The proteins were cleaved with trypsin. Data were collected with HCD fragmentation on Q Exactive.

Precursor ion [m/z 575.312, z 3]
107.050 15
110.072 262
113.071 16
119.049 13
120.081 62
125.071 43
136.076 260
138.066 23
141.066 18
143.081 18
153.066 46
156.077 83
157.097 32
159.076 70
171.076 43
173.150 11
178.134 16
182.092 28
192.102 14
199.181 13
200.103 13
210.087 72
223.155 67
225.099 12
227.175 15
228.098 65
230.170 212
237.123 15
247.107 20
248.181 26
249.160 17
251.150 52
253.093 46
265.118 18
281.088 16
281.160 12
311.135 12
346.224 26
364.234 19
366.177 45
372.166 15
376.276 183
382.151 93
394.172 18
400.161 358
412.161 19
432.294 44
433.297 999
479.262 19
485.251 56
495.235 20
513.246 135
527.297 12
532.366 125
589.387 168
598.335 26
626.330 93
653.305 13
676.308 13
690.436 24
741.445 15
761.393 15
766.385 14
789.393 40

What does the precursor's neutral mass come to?
In daltons, 1722.914, from (m/z − 1.00728) × 3.

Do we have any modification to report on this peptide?
Reportable modification: yes; a TMT 6/10/11-plex tag on K14.

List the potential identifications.
FDHILYTGSTGVGK(tmt) 99%

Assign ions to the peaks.
- imm H, 110.072
- imm F, 120.081
- imm Y, 136.076
- TG-H2O internal, 141.066
- GV internal, 157.097
- TG internal, 159.076
- IL-CO internal, 199.181
- HI-CO internal, 223.155
- DH-CO internal, 225.099
- IL internal, 227.175
- intact tag, 230.170
- YT-CO internal, 237.123
- YT-H2O internal, 247.107
- HI internal, 251.150
- DH internal, 253.093
- YT internal, 265.118
- HIL internal, 364.234
- DHI internal, 366.177
- a3+, 372.166
- y1+, 376.276
- b3-H2O+, 382.151
- b3+, 400.161
- y2+, 433.297
- DHIL internal, 479.262
- a4+, 485.251
- b4-H2O+, 495.235
- b4+, 513.246
- HILY internal, 527.297
- y3+, 532.366
- y4+, 589.387
- a5+, 598.335
- b5+, 626.330
- y5+, 690.436
- a6+, 761.393
- b6+, 789.393

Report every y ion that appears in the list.
y1, y2, y3, y4 and y5.

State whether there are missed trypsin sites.
No, none.